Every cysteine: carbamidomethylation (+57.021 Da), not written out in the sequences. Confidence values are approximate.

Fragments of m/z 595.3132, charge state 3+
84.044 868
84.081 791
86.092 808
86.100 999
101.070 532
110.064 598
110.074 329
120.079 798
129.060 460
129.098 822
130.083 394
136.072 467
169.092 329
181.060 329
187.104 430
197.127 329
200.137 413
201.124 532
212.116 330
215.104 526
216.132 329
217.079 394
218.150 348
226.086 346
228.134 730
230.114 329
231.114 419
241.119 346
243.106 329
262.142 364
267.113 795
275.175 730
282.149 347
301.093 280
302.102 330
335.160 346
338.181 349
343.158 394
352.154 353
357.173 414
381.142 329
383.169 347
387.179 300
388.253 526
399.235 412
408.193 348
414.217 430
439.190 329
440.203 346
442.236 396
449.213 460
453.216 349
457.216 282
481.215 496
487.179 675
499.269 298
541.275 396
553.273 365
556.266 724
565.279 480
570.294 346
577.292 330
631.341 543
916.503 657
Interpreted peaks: 218.15 [y2 +AK]; 275.18 [y3 +G]; 388.25 [y4 +L]; 631.34 [y6 +NE]; 916.50 [y9 +GDI]; 215.10 [b2 +VD]; 442.24 [b4 +VQ]; 556.27 [b5 +N]; 130.08 [y1-NH3]; 200.14 [y2-H2O]; 201.12 [y2-NH3]; 499.27 [y5-H2O]; 187.10 [a2]; 343.16 [internal DVQ]; 357.17 [internal INE]; 84.04 [E-H2O immonium]; 84.08 [K-NH3 immonium]; 101.07 [Q immonium]
Best candidate: VDVQNLAQGDINELGAK 99%
Modifications: none; Calculated mass: 1782.9112 Da; Backbone bonds with an ion: 8 of 16; Protein's organism: Helicobacter pylori

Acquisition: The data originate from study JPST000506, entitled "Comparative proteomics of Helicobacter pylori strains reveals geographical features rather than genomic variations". Sample conditions: organism: Helicobacter pylori. The protease used was trypsin.